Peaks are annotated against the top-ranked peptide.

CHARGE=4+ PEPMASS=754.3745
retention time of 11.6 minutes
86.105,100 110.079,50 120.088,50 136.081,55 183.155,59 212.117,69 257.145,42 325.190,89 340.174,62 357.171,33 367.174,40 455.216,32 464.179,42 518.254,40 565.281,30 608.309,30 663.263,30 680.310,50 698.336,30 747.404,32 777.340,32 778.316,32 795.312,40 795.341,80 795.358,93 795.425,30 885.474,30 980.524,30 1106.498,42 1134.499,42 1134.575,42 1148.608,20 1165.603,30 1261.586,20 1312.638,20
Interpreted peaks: 565.281 is b4, 680.310 is b5, 777.340 is b6-H2O, 778.316 is b6-NH3, 795.341 is b6, 795.358 is b13²⁺, 1134.499 is b9, 1165.603 is y9, 1312.638 is b21-NH3²⁺
Possible sequences:
#1 RFFNDDPIEIMPNIFYYQHSLNIK, probability 60%
#2 none of these, probability 40%

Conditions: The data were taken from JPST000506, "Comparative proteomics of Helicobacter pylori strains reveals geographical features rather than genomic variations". Experimental condition: organism: Helicobacter pylori. Enzyme used for proteolysis: trypsin.